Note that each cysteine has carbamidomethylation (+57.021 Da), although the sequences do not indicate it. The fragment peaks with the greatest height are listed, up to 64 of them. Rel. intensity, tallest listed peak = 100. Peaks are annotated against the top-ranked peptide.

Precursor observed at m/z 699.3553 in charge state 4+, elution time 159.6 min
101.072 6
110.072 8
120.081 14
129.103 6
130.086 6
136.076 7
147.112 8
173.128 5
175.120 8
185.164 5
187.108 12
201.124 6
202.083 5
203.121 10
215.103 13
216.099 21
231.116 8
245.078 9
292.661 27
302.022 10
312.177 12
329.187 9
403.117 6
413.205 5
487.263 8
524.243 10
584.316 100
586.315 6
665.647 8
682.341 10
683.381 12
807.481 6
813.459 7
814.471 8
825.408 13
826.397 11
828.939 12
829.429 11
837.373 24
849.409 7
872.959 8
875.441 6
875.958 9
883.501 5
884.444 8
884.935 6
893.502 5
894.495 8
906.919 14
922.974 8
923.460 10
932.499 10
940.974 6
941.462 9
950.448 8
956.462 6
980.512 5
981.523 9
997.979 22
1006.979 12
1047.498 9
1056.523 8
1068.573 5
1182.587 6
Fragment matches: y1 (175.12) | y3 (329.19) | y5 (487.26) | y6 (584.32) | y6(2+) (292.66) | y7 (683.38) | y9 (883.50) | y16(2+) (828.94) | y18(2+) (922.97) | b5 (524.24) | b8 (837.37) | b9 (950.45) | b17(2+) (906.92) | b18(2+) (956.46) | b19(2+) (1006.98) | b20(2+) (1056.52) | b16-H2O(2+) (829.43) | b19-H2O(2+) (997.98) | b20-H2O(2+) (1047.50) | internal-LS-CO (173.13) | internal-LS (201.12) | Imm-Q (101.07) | Imm-H (110.07)
Top hit: HGLSEPSEITSPIQAQDVTVVPSAPGR + a sodium ion in place of a proton (+21.982 Da) (site open)
Match confidence: possible, 40%
Precursor neutral mass: 2793.392 Da

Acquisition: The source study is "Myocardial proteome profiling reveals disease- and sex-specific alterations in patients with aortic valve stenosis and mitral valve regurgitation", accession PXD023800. Species sampled: Homo sapiens. Recorded for this sample: run type: pooled QC; method: Q Exactive HF-X, label-free data-dependent acquisition, unfractionated. Proteins were digested with trypsin. Note that fragmentation was by HCD.